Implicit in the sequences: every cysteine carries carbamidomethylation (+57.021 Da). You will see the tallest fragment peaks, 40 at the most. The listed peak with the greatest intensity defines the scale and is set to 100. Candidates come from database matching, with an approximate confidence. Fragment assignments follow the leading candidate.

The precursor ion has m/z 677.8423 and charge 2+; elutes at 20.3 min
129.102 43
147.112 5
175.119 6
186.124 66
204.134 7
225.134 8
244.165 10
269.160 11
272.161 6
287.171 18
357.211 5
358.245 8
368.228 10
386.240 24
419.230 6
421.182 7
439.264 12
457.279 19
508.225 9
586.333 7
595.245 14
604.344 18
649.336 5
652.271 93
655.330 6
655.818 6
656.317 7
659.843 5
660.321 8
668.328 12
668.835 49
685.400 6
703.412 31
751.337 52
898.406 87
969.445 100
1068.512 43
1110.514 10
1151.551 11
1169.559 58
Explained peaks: y1-H2O = 129.102; y1 = 147.112; b2 = 186.124; y2 = 204.134; b3-H2O = 269.160; TVA internal = 272.161; b3 = 287.171; a4 = 358.245; b4-H2O = 368.228; b4 = 386.240; TVAF internal = 419.230; y4 = 421.182; b5-H2O = 439.264; b5 = 457.279; b6-H2O = 586.333; y6 = 595.245; b6 = 604.344; y13++ = 649.336; y7 = 652.271; precursor-H2O++ = 668.835; b7-H2O = 685.400; b7 = 703.412; y8 = 751.337; y9 = 898.406; y10 = 969.445; y11 = 1068.512; b12 = 1151.551; y12 = 1169.559
Best match: GKTVAFVGSSGCGK, 99%
Elemental formula: C57H95N17O19S
Theoretical neutral mass: 1353.6711 Da
Mass error: -0.8 ppm
Matched intensity: 90%
Cleavages seen: 11 of 13
Precursor neutral mass: 1353.670 Da
Order taken from the database: G11-C12

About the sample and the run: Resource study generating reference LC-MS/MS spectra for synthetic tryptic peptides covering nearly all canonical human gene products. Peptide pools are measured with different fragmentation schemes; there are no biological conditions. Sample details: run type: standard. Note that fragmentation was by HCD. No biological sample was used; the peptides were synthesised.